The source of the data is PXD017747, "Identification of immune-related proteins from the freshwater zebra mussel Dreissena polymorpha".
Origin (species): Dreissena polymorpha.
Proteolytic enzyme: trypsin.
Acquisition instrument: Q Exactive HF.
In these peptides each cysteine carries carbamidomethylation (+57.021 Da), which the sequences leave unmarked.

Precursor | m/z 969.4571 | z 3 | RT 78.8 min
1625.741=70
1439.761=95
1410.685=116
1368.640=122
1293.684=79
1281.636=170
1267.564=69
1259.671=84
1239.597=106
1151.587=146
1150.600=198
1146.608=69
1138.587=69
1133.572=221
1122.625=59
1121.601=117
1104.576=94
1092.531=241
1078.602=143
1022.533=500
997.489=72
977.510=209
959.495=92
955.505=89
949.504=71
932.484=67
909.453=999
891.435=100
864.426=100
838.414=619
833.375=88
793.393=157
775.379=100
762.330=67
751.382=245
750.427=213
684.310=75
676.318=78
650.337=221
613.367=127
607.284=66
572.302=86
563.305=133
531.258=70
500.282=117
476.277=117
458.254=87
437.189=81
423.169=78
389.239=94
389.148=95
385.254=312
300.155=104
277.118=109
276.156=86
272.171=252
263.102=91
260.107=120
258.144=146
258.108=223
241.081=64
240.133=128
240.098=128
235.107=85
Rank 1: unassigned